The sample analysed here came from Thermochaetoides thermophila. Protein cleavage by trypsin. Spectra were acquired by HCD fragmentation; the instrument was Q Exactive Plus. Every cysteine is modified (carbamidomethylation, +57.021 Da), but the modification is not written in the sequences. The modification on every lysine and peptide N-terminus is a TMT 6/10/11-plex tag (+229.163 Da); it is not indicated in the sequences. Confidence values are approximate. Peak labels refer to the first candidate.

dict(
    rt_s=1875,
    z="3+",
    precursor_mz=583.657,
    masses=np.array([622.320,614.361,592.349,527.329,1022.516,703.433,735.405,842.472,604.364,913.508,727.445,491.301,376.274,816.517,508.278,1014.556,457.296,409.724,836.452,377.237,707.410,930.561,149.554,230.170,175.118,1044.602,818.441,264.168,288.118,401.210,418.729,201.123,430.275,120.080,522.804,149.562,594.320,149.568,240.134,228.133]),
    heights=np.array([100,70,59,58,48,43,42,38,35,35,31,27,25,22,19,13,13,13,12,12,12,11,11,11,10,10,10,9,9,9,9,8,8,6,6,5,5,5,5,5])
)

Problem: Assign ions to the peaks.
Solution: y1+ +R 175.118, y4+ +AAI 430.275, y5+ +P 527.329, y5++ 264.168, y6+ +S 614.361, y7+ +I 727.445, y8+ +D 842.472, y9+ +A 913.508, y10+ +T 1014.556, b1+ +F 377.237, b2+ +M 508.278, b3+ +N 622.320, b4+ +I 735.405, b5+ +T 836.452, b7+ +AD 1022.516, b5-H2O+ 818.441, a3+ 594.320, a4+ 707.410, int(IS) 201.123, int(NI) 228.133, int(PAA) 240.134, int(TAD) 288.118, imm. F 120.080, tag ion 230.170

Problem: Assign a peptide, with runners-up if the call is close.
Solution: {"FMNITADISPAAIR": 0.99}
Further peaks fit a co-eluting peptide: VQFVLNNLTDK, charge 3, m/z 583.68; its peaks: y1+ 376.274, b2+ 457.296, y2+ 491.301, y3+ 592.349, b3+ 604.364, b4+ 703.433, b5+ 816.517, b6+ 930.561, b7+ 1044.602